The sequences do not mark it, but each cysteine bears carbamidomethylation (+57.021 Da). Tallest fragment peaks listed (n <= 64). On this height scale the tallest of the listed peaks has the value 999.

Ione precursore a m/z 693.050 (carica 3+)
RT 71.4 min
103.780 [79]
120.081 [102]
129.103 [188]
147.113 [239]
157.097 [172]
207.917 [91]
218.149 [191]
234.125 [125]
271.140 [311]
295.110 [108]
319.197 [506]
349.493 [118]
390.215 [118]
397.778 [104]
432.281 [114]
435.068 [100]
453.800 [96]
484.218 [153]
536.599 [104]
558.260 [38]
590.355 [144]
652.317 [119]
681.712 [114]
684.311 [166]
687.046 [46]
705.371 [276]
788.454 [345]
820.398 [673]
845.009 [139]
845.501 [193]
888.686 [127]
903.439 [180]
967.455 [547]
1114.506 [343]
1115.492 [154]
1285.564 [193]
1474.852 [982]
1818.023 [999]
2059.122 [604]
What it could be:
  QMEITPAIRQHVADRLAK (confidence 0.90)
Modified residues: none | Molecular formula: C89H153N29O26S | Intensity explained: 35% | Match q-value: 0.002 | Observed mass: 2076.128 Da | Residues the ladder does not order: Q1-M2, P6-L16
Explained peaks: 129.103 -> y1-H2O, 147.113 -> y1, 218.149 -> y2, 484.218 -> b4-H2O, 687.046 -> p-H2O+++, 788.454 -> y14++, 845.009 -> y15++, 1474.852 -> y13, 1818.023 -> y16
Probable co-eluting peptide: VGNFM(ox)DDSAITAK, charge 2, m/z 692.83; its peaks: 157.097 -> b2, 271.140 -> b3, 319.197 -> y3, 432.281 -> y4, 705.371 -> y7, 820.398 -> y8, 1114.506 -> y10, 1285.564 -> y12

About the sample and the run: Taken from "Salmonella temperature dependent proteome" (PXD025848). Biological source: Salmonella enterica subsp. enterica serovar Typhimurium str. 14028S. Protease used: trypsin. The mass spectrometer used for acquisition was Q Exactive.